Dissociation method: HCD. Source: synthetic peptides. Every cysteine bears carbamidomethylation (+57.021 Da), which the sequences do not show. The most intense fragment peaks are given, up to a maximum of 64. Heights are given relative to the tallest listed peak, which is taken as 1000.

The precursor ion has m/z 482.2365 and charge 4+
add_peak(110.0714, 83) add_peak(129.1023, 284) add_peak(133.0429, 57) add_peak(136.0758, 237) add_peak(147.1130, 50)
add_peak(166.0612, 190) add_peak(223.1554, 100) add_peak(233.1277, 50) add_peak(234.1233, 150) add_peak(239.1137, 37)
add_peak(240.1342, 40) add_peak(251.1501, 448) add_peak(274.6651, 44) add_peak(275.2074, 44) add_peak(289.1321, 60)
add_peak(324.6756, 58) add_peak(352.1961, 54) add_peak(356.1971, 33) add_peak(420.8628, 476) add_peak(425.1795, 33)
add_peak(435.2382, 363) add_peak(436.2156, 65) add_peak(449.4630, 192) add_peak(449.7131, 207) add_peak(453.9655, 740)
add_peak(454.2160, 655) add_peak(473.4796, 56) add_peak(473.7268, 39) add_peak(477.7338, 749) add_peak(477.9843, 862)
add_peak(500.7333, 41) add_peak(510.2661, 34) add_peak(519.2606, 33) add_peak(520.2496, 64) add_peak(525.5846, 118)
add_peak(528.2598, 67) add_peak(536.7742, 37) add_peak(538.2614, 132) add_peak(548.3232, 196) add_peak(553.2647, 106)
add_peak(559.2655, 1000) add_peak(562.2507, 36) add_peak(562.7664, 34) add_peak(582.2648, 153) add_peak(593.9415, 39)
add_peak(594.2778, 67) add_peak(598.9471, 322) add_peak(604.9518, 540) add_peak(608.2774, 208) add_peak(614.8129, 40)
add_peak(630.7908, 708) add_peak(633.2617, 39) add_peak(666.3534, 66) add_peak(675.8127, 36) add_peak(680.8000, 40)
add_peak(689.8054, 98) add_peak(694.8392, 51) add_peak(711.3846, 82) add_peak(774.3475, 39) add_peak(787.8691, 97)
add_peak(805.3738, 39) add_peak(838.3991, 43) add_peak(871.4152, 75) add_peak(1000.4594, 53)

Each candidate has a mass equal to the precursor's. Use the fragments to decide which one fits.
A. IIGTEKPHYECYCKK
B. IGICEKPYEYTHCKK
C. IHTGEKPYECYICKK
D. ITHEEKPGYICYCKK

C, which is IHTGEKPYECYICKK. Ion matches (b and y): 5 for A, 5 for B, 28 for C and 11 for D.

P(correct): 0.99
Peak labels: 147.1130 y1, 275.2074 y2, 435.2382 y3, 548.3232 y4, 274.6651 y4++, 711.3846 y5, 356.1971 y5++, 871.4152 y6, 436.2156 y6++, 1000.4594 y7, 500.7333 y7++, 582.2648 y8++, 630.7908 y9++, 420.8628 y9+++, 694.8392 y10++, 787.8691 y12++, 525.5846 y12+++, 838.3991 y13++, 559.2655 y13+++, 604.9518 y14+++, 453.9655 y14++++, 251.1501 b2, 352.1961 b3, 538.2614 b5, 666.3534 b6, 528.2598 b9++, 608.2774 b10++, 689.8054 b11++, 593.9415 b14+++, 129.1023 y1-H2O, 520.2496 b5-H2O, 324.6756 b6-H2O++, 519.2606 b9-H2O++, 680.8000 b11-H2O++, 223.1554 a2, 510.2661 a5, 477.7338 precursor-H2O++++, 477.9843 precursor-NH3++++, 239.1137 internal HT, 289.1321 internal CK, 425.1795 internal HTGE, 110.0714 H immonium, 133.0429 C(cam) immonium, 136.0758 Y immonium, 454.2160 y14++++ iso1, 594.2778 b14+++ iso1